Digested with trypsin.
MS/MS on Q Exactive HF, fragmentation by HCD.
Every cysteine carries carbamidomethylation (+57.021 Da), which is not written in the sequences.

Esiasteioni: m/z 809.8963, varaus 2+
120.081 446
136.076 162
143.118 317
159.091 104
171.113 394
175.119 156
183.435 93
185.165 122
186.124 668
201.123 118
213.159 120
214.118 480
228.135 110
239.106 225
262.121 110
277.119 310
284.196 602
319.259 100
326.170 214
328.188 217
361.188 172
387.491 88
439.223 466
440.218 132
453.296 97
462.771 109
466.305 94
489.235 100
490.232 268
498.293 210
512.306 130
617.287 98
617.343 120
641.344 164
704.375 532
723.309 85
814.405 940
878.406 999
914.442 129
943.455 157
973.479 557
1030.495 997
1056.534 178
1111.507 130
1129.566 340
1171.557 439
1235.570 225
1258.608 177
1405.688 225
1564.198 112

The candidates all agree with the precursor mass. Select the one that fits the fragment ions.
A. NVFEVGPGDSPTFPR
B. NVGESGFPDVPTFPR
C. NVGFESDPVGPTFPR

Final answer: A, NVFEVGPGDSPTFPR.

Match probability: 99%
What each peak is: 120.08 [immonium F], 175.12 [y1], 186.12 [a2], 214.12 [b2], 361.19 [b3], 490.23 [b4], 617.34 [y5], 704.38 [y6], 973.48 [y9], 1030.50 [y10], 1129.57 [y11], 1258.61 [y12], 1405.69 [y13]